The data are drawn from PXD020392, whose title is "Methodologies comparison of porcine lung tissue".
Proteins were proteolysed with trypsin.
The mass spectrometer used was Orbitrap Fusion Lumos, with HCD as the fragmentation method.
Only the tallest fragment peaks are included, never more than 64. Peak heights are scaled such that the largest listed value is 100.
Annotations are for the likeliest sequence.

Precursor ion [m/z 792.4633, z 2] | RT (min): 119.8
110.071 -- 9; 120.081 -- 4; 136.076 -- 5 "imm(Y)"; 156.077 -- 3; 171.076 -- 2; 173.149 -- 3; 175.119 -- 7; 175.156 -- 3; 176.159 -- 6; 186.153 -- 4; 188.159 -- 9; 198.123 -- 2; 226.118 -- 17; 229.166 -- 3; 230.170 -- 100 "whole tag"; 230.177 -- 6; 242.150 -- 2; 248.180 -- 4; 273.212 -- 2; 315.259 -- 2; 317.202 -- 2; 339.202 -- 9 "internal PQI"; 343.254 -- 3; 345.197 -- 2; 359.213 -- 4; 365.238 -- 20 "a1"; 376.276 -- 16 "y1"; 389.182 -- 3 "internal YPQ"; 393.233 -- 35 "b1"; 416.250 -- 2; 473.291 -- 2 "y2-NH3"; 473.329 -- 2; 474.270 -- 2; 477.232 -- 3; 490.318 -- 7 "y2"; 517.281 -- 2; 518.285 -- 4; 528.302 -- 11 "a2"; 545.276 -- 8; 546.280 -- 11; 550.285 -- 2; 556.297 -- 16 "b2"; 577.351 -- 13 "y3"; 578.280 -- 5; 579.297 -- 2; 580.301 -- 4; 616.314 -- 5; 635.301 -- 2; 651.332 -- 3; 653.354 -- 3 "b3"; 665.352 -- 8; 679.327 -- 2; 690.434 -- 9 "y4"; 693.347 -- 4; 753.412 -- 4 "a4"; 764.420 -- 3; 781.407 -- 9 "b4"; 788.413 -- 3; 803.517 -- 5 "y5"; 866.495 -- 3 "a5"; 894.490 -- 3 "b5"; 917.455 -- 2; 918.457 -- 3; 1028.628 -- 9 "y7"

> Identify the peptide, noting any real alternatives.
- (tmt)-YYPQILSNK(tmt) 0.99